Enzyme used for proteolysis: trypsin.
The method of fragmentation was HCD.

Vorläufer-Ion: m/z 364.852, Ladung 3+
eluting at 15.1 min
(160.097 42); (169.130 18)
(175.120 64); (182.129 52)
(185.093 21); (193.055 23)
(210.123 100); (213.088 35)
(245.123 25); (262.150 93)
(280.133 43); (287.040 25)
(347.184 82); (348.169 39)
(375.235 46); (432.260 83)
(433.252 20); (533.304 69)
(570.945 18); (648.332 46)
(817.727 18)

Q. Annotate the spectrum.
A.
m/z 175.120: y1 +R
m/z 262.150: y2 +S
m/z 375.235: y3 +I
m/z 432.260: y4 +G
m/z 533.304: y5 +T
m/z 648.332: y6 +D
m/z 348.169: b3 +[Gln->pyro-Glu]-QVH
m/z 245.123: y2-17
m/z 185.093: int PD-28
m/z 213.088: int PD

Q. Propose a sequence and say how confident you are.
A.
1) [Gln->pyro-Glu]-QVHPDTGISR (secure)

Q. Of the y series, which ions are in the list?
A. y1, y2, y3, y4, y5 and y6.